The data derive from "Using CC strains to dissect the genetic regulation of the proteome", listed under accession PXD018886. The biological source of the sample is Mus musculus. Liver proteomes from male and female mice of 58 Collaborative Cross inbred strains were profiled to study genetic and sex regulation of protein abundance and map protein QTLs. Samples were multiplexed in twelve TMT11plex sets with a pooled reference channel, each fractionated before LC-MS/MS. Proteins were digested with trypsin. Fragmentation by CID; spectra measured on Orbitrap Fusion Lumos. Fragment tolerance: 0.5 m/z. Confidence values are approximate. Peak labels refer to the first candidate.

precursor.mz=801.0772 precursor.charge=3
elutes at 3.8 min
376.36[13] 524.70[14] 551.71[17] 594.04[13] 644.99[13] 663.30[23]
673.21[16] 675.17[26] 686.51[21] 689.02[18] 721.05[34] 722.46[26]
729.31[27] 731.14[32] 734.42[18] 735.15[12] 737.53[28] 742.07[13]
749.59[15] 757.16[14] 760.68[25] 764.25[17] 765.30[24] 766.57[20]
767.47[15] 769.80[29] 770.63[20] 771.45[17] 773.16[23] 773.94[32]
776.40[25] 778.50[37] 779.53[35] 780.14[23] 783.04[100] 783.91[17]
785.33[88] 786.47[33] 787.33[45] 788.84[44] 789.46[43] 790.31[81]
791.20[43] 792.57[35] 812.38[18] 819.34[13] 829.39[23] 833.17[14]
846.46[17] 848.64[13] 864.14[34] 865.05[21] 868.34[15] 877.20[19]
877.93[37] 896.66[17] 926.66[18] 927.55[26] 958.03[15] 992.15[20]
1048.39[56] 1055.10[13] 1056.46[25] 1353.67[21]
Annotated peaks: {"y1+": 376.36, "y7++": 524.70, "y9++": 673.21, "y4+": 675.17, "y11++": 787.33, "b12++": 864.14, "b6+": 927.55, "y7+": 1048.39, "b7+": 1056.46, "b9+": 1353.67}
Candidate: [TMT6plex]-PVC[Carbamidomethyl]NQVEC[Carbamidomethyl]HPYLNQGK[TMT6plex]
Certainty: 60%
Observed mass: 2400.210 Da